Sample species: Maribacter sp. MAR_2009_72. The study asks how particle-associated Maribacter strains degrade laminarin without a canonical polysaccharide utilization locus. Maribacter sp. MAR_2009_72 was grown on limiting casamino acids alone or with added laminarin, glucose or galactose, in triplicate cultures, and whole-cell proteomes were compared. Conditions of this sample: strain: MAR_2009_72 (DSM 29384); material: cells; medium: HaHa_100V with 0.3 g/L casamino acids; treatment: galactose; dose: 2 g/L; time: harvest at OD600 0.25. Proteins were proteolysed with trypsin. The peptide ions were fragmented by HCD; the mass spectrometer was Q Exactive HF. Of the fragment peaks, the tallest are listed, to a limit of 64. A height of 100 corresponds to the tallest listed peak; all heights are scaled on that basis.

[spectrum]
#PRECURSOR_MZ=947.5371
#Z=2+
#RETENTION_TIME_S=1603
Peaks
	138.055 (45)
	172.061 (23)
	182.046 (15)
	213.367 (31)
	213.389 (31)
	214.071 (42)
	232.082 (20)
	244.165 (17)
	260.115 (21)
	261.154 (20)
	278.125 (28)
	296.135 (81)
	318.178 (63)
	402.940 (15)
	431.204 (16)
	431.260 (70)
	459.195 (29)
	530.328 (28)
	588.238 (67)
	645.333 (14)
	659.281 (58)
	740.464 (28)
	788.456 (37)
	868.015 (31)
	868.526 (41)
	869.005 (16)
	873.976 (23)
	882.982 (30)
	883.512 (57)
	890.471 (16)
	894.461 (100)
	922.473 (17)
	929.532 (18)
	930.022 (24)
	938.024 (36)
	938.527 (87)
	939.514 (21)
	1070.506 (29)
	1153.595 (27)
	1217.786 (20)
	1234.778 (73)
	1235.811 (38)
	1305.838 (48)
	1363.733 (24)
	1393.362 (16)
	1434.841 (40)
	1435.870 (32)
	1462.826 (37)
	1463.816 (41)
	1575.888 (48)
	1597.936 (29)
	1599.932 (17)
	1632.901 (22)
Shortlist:
* ASHYEAPIRKPLVIGNK picked at isotope +1 | 90%
PTMs: none; Explained intensity: 58%; Neutral mass: 1893.060 Da (M+1 peak); Residues the ladder does not order: A1-S2, P7-K10, P11-L12
Marked peaks:
y2	261.154
b3-H2O	278.125
b3	296.135
y3	318.178
a4	431.204
y4	431.260
b4	459.195
y5	530.328
b5	588.238
b6	659.281
y7	740.464
b14^2	788.456
y15^2	868.015
b16^2	873.976
precursor-H2O^2	938.024
precursor-NH3^2	938.527
b10	1153.595
y11-NH3	1217.786
y11	1234.778
y12	1305.838
b12	1363.733
b13	1462.826
b13 iso1	1463.816
b14	1575.888
y14	1597.936
b15	1632.901